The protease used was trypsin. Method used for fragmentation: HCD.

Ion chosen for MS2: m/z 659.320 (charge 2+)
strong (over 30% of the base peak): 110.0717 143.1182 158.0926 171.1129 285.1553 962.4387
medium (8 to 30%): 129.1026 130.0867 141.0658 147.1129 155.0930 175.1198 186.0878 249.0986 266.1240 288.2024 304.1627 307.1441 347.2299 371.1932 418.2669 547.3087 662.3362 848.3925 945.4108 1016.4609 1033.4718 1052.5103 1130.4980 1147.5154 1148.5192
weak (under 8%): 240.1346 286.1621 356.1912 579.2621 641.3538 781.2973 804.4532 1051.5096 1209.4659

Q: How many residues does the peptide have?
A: 13 residues long.

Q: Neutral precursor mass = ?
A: The neutral mass is 1316.625 Da, from (m/z − 1.00728) × 2.

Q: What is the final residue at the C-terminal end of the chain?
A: Lysine, i.e. K.

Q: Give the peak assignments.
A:
129.1026 y1-H2O
130.0867 y1-NH3
143.1182 a2
147.1129 y1
158.0926 internal NA-CO
171.1129 b2
186.0878 internal NA
285.1553 b3
347.2299 y3
356.1912 b4
418.2669 y4
547.3087 y5
662.3362 y6
848.3925 y8
945.4108 y9-NH3
962.4387 y9
1016.4609 y10-NH3
1033.4718 y10
1130.4980 y11-NH3
1147.5154 y11
1148.5192 y11+i

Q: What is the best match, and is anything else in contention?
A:
#1 AVNANGEDEATVK: almost certain, 99%

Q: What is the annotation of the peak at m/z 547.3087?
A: The signal at m/z 547.3087 corresponds to y5, namely the last 5 residues (EATVK), charge 1+.

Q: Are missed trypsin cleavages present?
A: Zero missed sites.

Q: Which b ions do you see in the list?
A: b2, b3 and b4.